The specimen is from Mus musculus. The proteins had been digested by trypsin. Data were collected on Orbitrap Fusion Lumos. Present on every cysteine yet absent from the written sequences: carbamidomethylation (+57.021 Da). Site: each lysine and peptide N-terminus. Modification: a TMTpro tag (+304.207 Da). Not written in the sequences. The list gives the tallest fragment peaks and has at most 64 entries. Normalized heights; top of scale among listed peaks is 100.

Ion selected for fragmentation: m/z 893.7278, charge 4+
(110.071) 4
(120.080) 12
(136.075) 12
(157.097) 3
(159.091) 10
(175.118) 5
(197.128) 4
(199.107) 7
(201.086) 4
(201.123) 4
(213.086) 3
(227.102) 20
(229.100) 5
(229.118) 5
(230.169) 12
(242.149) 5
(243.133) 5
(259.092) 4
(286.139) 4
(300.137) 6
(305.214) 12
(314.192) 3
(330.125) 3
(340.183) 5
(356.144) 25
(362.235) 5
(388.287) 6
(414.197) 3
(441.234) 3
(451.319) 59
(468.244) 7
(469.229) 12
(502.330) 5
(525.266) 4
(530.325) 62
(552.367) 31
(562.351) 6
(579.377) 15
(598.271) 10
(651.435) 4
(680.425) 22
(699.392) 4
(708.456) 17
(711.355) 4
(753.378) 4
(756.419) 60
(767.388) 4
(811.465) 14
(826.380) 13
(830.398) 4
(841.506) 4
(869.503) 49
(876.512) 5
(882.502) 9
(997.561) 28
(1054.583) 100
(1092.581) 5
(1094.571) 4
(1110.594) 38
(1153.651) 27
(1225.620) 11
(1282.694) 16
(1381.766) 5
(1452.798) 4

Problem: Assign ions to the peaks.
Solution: internal GV at 157.097, internal PE-CO at 199.107, internal VE-CO at 201.123, internal DP at 213.086, internal PE at 227.102, internal PM at 229.100, internal VE at 229.118, internal LQ at 242.149, internal EL at 243.133, internal EE at 259.092, internal GVE at 286.139, internal PMA at 300.137, intact tag at 305.214, internal PEE at 356.144, b1 at 362.235, internal QGVE at 414.197, y1 at 451.319, internal PELQ at 468.244, internal PEEL at 469.229, a3 at 502.330, internal PELQG at 525.266, b3 at 530.325, y2-NH3 at 562.351, y2 at 579.377, internal PEELE at 598.271, y3 at 680.425, internal PEELEL at 711.355, b5 at 756.419, y4 at 811.465, a6 at 841.506, b6 at 869.503, y5 at 882.502, b7 at 997.561, b8 at 1054.583, y7-H2O at 1092.581, y7 at 1110.594, b9 at 1153.651, y8 at 1225.620, b10 at 1282.694, b11 at 1381.766, b12 at 1452.798

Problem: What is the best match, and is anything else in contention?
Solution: GPAPELQGVEVALAPEELELDPMAMTQK [99%]

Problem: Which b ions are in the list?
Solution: b1, b3, b5, b6, b7, b8, b9, b10, b11 and b12.

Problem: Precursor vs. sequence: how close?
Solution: Calculated m/z: 893.7275; error: +0.3 ppm.